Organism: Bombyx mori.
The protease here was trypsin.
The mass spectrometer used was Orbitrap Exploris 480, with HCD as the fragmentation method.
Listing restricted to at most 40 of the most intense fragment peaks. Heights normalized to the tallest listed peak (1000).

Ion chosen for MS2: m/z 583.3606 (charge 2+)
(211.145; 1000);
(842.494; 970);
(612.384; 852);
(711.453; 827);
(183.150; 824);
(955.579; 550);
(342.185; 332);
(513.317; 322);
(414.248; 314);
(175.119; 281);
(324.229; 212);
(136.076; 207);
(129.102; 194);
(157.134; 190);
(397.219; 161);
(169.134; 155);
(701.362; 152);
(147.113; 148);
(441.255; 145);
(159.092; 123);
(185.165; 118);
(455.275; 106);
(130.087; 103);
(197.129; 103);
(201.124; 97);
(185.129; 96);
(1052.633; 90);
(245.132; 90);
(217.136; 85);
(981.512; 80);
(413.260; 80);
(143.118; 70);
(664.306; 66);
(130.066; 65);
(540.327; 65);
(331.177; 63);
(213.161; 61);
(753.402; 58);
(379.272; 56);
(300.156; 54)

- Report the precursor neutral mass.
  (m/z − 1.00728) × 2 = 1164.707 Da.

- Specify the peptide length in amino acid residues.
  Peptide length = 11 residues.

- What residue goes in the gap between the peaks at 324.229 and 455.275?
  Delta = 131.046; match: methionine (M) (residue mass 131.040).

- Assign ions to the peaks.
  175.119: y1
414.248: y4
513.317: y5
612.384: y6
711.453: y7
842.494: y8
955.579: y9
1052.633: y10
211.145: b2
324.229: b3
455.275: b4
397.219: y4-NH3
183.150: a2
169.134: int VP-CO
197.129: int VP
217.136: int LM-CO
245.132: int LM
342.185: int PLM
441.255: int PLMV

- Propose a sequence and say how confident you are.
  1) LPLMVVVPAAR | near certain

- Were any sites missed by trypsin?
  No missed sites.